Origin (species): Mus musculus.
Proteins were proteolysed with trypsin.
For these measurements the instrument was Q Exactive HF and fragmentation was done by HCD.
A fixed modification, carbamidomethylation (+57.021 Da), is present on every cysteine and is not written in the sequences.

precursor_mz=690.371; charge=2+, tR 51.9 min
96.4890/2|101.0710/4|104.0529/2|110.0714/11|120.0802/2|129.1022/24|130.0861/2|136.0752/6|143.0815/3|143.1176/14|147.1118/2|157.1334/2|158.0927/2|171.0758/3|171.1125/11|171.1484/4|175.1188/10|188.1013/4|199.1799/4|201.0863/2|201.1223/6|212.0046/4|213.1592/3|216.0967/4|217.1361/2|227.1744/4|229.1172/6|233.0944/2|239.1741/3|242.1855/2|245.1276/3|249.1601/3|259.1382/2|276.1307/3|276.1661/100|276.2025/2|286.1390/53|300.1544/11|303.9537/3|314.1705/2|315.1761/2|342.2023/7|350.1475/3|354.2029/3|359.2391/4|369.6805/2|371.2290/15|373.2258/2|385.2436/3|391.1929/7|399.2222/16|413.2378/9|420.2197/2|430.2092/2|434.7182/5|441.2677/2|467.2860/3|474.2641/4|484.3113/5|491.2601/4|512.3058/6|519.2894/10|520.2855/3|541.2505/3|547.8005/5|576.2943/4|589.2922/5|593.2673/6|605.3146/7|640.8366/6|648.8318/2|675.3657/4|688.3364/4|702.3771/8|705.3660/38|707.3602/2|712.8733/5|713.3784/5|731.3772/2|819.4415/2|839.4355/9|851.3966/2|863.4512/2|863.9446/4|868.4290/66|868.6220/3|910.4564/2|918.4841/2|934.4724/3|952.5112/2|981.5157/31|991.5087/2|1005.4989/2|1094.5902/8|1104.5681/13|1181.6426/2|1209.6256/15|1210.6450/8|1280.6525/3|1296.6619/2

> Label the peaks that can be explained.
y1 +R = 175.12 | y2 +T = 276.17 | y3 +D = 391.19 | y4 +K = 519.29 | y5 +W = 705.37 | y6 +Y = 868.43 | y6++ = 434.72 | y7 +L = 981.52 | y7++ = 491.26 | y8 +L = 1094.59 | y8++ = 547.80 | y9 +D = 1209.63 | y9++ = 605.31 | y10 +A = 1280.65 | y10++ = 640.84 | b2 +VA = 171.11 | b3 +D = 286.14 | b4 +L = 399.22 | b5 +L = 512.31 | b6 +Y = 675.37 | b9 +WKD = 1104.57 | y1-NH3 = 158.09 | y2-NH3 = 259.14 | y5-NH3 = 688.34 | y6-NH3 = 851.40 | a2 = 143.12 | a4 = 371.23 | a5 = 484.31 | int(LL-CO) = 199.18 | int(DL-CO) = 201.12 | int(LL) = 227.17 | int(DL) = 229.12 | int(ADL) = 300.15 | int(DLL) = 342.20 | int(YW) = 350.15 | int(ADLL) = 413.24 | int(WKD) = 430.21 | int(YWKD) = 593.27 | immonium Y = 136.08

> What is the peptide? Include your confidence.
* VADLLYWKDTR (99%)
Likely co-fragmented peptide: NTQGMLKDTQLHLDDALR (3+, m/z 690.35): b2 = 216.10 | y3 = 359.24 | y4 = 474.26 | y5 = 589.29 | y6 = 702.38 | y7 = 839.44